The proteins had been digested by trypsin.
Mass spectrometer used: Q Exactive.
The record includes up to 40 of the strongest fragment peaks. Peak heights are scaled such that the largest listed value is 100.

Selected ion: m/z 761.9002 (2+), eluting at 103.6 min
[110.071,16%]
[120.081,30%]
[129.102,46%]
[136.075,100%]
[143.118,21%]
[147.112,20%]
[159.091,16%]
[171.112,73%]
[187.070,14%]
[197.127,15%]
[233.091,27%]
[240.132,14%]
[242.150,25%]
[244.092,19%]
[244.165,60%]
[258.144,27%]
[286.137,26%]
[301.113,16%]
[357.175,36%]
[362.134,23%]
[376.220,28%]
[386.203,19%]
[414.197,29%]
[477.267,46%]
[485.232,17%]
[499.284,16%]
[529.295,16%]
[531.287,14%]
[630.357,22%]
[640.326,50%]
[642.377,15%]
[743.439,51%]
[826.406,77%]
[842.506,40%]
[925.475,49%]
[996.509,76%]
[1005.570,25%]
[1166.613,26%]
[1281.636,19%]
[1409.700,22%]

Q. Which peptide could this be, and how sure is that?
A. IGADGLAVWYTTQK (99%)

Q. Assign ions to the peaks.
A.
136.075 → immonium Y
826.406 → y6
996.509 → y8
171.112 → b2
640.326 → y5
925.475 → y7
477.267 → y4
129.102 → y1-H2O
357.175 → b4
414.197 → b5
376.220 → y3
258.144 → y2-NH3
1166.613 → y10
286.137 → int. DGL
242.150 → b3
1409.700 → y13
143.118 → a2
147.112 → y1
244.092 → int. GAD
1281.636 → y11
386.203 → a5
159.091 → immonium W
301.113 → int. GADG
187.070 → int. AD

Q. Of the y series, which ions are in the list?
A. y1, y3, y4, y5, y6, y7, y8, y10, y11 and y13.